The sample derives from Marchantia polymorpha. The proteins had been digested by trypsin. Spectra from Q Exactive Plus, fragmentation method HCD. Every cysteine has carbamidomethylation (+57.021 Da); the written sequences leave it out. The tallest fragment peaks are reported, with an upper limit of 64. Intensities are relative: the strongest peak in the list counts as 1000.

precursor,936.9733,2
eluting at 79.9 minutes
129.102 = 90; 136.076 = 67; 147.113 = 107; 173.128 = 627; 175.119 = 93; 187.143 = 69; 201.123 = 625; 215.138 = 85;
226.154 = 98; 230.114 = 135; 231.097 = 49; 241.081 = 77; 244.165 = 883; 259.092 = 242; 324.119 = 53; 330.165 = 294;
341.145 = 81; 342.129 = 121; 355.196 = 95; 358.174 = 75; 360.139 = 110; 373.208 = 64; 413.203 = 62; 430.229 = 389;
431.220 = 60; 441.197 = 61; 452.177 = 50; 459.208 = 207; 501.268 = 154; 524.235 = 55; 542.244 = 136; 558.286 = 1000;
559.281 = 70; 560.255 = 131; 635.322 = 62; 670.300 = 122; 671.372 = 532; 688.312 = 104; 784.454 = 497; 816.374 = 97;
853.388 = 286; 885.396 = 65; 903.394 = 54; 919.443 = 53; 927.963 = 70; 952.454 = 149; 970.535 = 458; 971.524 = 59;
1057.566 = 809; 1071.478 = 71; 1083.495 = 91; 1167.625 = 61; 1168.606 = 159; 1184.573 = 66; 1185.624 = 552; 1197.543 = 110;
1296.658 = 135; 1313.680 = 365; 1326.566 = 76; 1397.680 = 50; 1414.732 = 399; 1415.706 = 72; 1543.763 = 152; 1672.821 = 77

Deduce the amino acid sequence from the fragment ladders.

The precursor sits at m/z 936.9733 with charge 2+, so the neutral mass is 1871.932 Da.

y series | from C-terminus | start H2O + H+ (19.018):
y1 147.113: +128.095 = K
y2 244.165: +97.052 = P
y3 373.208: +129.043 = E
y4 430.229: +57.021 = G
y5 501.268: +71.039 = A
y6 558.286: +57.018 = G
y7 671.372: +113.086 = L/I
y8 784.454: +113.082 = L/I
y9 970.535: +186.081 = W
y10 1057.566: +87.031 = S
y11 1185.624: +128.058 = Q
y12 1313.680: +128.056 = Q
y13 1414.732: +101.052 = T
y14 1543.763: +129.031 = E
y15 1672.821: +129.058 = E
Subtract the last y ion from the whole peptide (MH+): 200.12 = perhaps L/I + S, or T + V (order unknown)

Start at 1.007 (a proton) and follow the b series from the N-terminus:
b2 201.123: +200.116 = perhaps L/I + S, or T + V (order unknown)
b3 330.165: +129.042 = E
b4 459.208: +129.043 = E
b5 560.255: +101.047 = T
b6 688.312: +128.057 = Q
b7 816.374: +128.062 = Q

These steps get as far as {200.116}EETQQSWLLGAGEPK, leaving the gaps open. Read L as L or I.

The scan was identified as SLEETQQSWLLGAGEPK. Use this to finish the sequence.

200.116 = SL (calculated 200.116)
Peptide mass: 1871.927 Da (calculated).

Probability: 99%
Ion assignments: 129.102 is y1-H2O, 147.113 is y1, 173.128 is a2, 201.123 is b2, 226.154 is y2-H2O, 230.114 is int(TQ), 231.097 is int(ET), 241.081 is int(EE-H2O), 244.165 is y2, 259.092 is int(EE), 330.165 is b3, 342.129 is int(EET-H2O), 355.196 is y3-H2O, 358.174 is int(TQQ), 360.139 is int(EET), 373.208 is y3, 413.203 is y4-NH3, 430.229 is y4, 441.197 is b4-H2O, 459.208 is b4, 501.268 is y5, 542.244 is b5-H2O, 558.286 is y6, 560.255 is b5, 670.300 is b6-H2O, 671.372 is y7, 688.312 is b6, 784.454 is y8, 816.374 is b7, 885.396 is b8-H2O, 927.963 is precursor-H2O++, 970.535 is y9, 1057.566 is y10, 1071.478 is b9-H2O, 1168.606 is y11-NH3, 1185.624 is y11, 1296.658 is y12-NH3, 1313.680 is y12, 1414.732 is y13, 1543.763 is y14, 1672.821 is y15